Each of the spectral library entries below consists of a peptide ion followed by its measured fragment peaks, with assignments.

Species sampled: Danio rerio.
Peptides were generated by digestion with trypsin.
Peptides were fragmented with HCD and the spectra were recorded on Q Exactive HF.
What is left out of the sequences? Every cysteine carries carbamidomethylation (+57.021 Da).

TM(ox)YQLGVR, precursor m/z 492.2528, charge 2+
> mz:110.072 ab:4
> mz:120.081 ab:6
> mz:124.040 ab:3
> mz:129.103 ab:7 id:int(GV-CO)
> mz:130.086 ab:2
> mz:136.076 ab:9 id:imm Y
> mz:143.118 ab:2
> mz:147.113 ab:2
> mz:150.055 ab:17
> mz:151.063 ab:14
> mz:157.097 ab:10 id:int(GV)
> mz:158.093 ab:2 id:y1-NH3
> mz:167.082 ab:4
> mz:168.066 ab:6
> mz:175.120 ab:11 id:y1
> mz:185.092 ab:13 id:b2-CH4SO
> mz:213.582 ab:4
> mz:214.054 ab:32
> mz:216.099 ab:2
> mz:231.080 ab:4 id:b2-H2O
> mz:249.091 ab:20 id:b2
> mz:274.187 ab:2 id:y2
> mz:283.111 ab:3
> mz:292.131 ab:4 id:int(YQ)
> mz:331.209 ab:15 id:y3
> mz:393.702 ab:2
> mz:409.730 ab:5
> mz:412.155 ab:3 id:b3
> mz:427.267 ab:2 id:y4-NH3
> mz:438.241 ab:9
> mz:444.294 ab:19 id:y4
> mz:451.250 ab:3
> mz:451.744 ab:2
> mz:460.255 ab:8 id:precursor-CH4SO++
> mz:555.327 ab:4 id:y5-NH3
> mz:572.353 ab:19 id:y5
> mz:718.394 ab:3 id:y6-NH3
> mz:735.416 ab:100 id:y6
> mz:818.455 ab:3 id:y7-CH4SO
> mz:882.451 ab:4 id:y7
ID confidence: confident

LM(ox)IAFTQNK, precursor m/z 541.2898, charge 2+
> mz:110.072 ab:17
> mz:120.081 ab:36 id:imm F
> mz:129.103 ab:40 id:y1-H2O
> mz:130.087 ab:8 id:y1-NH3
> mz:131.118 ab:36
> mz:136.076 ab:16
> mz:147.113 ab:17 id:y1
> mz:169.133 ab:9
> mz:175.120 ab:20
> mz:180.102 ab:42
> mz:183.113 ab:7
> mz:185.164 ab:8
> mz:187.144 ab:8
> mz:197.129 ab:12 id:b2-CH4SO
> mz:200.140 ab:25
> mz:213.539 ab:18
> mz:225.124 ab:22
> mz:228.135 ab:8
> mz:242.151 ab:42
> mz:244.098 ab:7
> mz:260.143 ab:10
> mz:261.126 ab:27 id:b2
> mz:261.156 ab:17 id:y2
> mz:411.703 ab:7
> mz:418.204 ab:14
> mz:475.730 ab:17
> mz:490.263 ab:8 id:y4
> mz:565.275 ab:22
> mz:637.332 ab:12 id:y5
> mz:671.345 ab:14
> mz:682.427 ab:22
> mz:708.371 ab:23 id:y6
> mz:712.345 ab:37
> mz:821.449 ab:25 id:y7
> mz:822.422 ab:11
> mz:823.380 ab:17
> mz:840.401 ab:100
> mz:854.465 ab:9
> mz:951.438 ab:19
> mz:968.462 ab:11
ID confidence: confident

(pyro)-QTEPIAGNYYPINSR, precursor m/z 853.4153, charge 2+
> mz:110.072 ab:19
> mz:120.081 ab:41
> mz:129.103 ab:39
> mz:136.076 ab:75 id:imm Y
> mz:147.113 ab:31
> mz:175.119 ab:36 id:y1
> mz:183.150 ab:88 id:int(PI-CO)
> mz:211.145 ab:17 id:int(PI)
> mz:243.107 ab:15 id:int(AGN)
> mz:301.426 ab:18
> mz:301.458 ab:15
> mz:334.139 ab:15
> mz:376.191 ab:19 id:y3
> mz:389.218 ab:16
> mz:439.184 ab:33 id:b4
> mz:464.235 ab:29
> mz:524.274 ab:25 id:a5
> mz:552.272 ab:28 id:b5
> mz:578.317 ab:23
> mz:586.332 ab:79 id:y5
> mz:644.285 ab:16
> mz:682.849 ab:20 id:y12++
> mz:724.399 ab:14
> mz:736.880 ab:16
> mz:749.395 ab:38 id:y6
> mz:786.632 ab:15
> mz:822.383 ab:20
> mz:835.429 ab:44
> mz:836.425 ab:100
> mz:845.422 ab:17
> mz:917.404 ab:17
> mz:917.896 ab:22
> mz:957.437 ab:21 id:b9
> mz:969.437 ab:29
> mz:1026.496 ab:19 id:y8
> mz:1083.521 ab:75 id:y9
> mz:1132.517 ab:22
> mz:1133.503 ab:25
> mz:1137.537 ab:18 id:y10-NH3
> mz:1154.566 ab:81 id:y10
ID confidence: confident

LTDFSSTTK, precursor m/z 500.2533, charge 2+
> mz:110.072 ab:25
> mz:120.081 ab:23 id:imm F
> mz:129.103 ab:36 id:y1-H2O
> mz:130.086 ab:10 id:y1-NH3
> mz:136.076 ab:31
> mz:142.123 ab:14
> mz:147.113 ab:17 id:y1
> mz:159.076 ab:15
> mz:169.097 ab:16
> mz:173.092 ab:10
> mz:175.119 ab:28
> mz:187.071 ab:19
> mz:187.144 ab:33 id:a2
> mz:193.098 ab:25
> mz:197.128 ab:12 id:b2-H2O
> mz:199.181 ab:13
> mz:201.087 ab:10
> mz:201.123 ab:9
> mz:212.104 ab:27
> mz:213.310 ab:15
> mz:215.139 ab:18 id:b2
> mz:225.099 ab:11
> mz:240.134 ab:19
> mz:258.144 ab:11
> mz:276.156 ab:19
> mz:288.204 ab:14
> mz:338.183 ab:12
> mz:350.171 ab:23
> mz:369.176 ab:17
> mz:424.182 ab:10
> mz:488.237 ab:58
> mz:523.277 ab:12 id:y5
> mz:602.279 ab:14
> mz:639.831 ab:32
> mz:661.327 ab:10
> mz:670.342 ab:17 id:y6
> mz:699.332 ab:100
> mz:785.368 ab:49 id:y7
> mz:812.411 ab:10
> mz:886.415 ab:36 id:y8
ID confidence: confident